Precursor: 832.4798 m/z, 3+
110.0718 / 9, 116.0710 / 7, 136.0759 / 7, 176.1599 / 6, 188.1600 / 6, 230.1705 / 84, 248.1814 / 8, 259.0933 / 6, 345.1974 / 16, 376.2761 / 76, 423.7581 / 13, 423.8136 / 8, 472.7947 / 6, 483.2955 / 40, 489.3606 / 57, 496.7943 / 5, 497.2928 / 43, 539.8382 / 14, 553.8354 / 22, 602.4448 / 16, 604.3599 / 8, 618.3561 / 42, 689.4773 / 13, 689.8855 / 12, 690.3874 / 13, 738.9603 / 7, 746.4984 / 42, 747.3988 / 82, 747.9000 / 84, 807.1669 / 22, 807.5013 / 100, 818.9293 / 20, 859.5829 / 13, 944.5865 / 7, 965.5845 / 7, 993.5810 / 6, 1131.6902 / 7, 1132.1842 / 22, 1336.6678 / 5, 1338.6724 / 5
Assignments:
* 230.1705 = cleaved tag
* 259.0933 = int. E(me)D
* 345.1974 = b(1)
* 376.2761 = y(1)
* 423.7581 = b(4)^2
* 489.3606 = y(2)
* 497.2928 = b(5)^2
* 553.8354 = b(6)^2
* 602.4448 = y(3)
* 618.3561 = b(7)^2
* 689.4773 = y(4)
* 689.8855 = b(8)^2
* 690.3874 = b(8)^2+i
* 746.4984 = y(5)
* 747.3988 = b(9)^2
* 747.9000 = b(9)^2+i
* 818.9293 = b(10)^2
* 859.5829 = y(6)
* 965.5845 = a(5)
* 993.5810 = b(5)
Best hit: (tmt)-DK(tmt)SGFIEE(me)DE(me)LGSILK(tmt)
Reliability: medium
Other possibilities: (tmt)-DK(tmt)SGFIEED(me)E(me)LGSILK(tmt) (very low)
The doubt is over which residue is modified.
Source protein: Parvalbumin alpha (Pvalb, P32848) | Residues: 54-69 | Organism: Mus musculus | Neutral mass: 2494.418 Da

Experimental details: Origin (species): Mus musculus. Recorded for this sample: strain: C57BL/6 background; material: tibialis anterior muscle; health: mixed: healthy and Duchenne muscular dystrophy models; time: 16 weeks of age; multiplexed genotypes: wild type, mdx, mdx52 (3 mice each); fraction: IEF fraction 50. The sample was digested using trypsin. Run on Q Exactive, fragmented with HCD.